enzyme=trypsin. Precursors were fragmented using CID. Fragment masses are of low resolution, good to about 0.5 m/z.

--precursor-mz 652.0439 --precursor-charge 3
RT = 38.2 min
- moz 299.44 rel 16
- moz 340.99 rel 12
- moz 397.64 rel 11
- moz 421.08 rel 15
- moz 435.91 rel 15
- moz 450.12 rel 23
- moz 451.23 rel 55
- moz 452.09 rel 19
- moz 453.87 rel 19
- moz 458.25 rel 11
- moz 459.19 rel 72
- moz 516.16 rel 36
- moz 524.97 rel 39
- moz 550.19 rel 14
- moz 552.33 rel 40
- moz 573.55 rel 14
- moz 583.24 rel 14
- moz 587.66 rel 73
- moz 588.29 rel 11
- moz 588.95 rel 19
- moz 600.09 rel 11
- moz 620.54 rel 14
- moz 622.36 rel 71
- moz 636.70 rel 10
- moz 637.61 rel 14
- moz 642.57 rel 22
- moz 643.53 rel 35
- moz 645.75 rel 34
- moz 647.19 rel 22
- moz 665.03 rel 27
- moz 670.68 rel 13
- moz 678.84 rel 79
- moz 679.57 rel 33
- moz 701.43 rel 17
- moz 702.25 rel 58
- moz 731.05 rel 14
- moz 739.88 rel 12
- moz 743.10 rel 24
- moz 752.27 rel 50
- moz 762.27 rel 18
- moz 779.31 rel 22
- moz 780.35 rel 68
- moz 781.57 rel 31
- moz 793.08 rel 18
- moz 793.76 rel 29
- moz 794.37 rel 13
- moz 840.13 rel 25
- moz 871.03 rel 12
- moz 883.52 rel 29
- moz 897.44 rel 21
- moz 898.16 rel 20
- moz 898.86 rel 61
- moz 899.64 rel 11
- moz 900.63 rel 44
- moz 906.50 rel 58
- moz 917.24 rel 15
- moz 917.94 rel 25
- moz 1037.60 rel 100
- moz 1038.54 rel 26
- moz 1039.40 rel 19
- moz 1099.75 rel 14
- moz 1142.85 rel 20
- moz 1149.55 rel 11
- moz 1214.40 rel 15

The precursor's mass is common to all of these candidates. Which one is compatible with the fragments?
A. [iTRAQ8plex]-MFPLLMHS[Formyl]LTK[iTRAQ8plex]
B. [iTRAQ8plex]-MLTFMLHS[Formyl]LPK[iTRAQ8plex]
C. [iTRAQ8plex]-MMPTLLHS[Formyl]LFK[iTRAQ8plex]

The answer is A, [iTRAQ8plex]-MFPLLMHS[Formyl]LTK[iTRAQ8plex].

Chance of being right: 90%
Labelled peaks:
- 451.23: y1 +K[iTRAQ8plex]
- 552.33: y2 +T
- 780.35: y4 +S[Formyl]L
- 459.19: y5^2 +H
- 524.97: y6^2 +M
- 458.25: y9^3 +PLL
- 583.24: b2 +[iTRAQ8plex]-MF
- 906.50: b5 +PLL
- 453.87: b5^2
- 1037.60: b6 +M
- 587.66: b7^2 +H
- 645.75: b8^2 +S[Formyl]
- 702.25: b9^2 +L
- 752.27: b10^2 +T
- 452.09: y1 13C
- 1038.54: b6 13C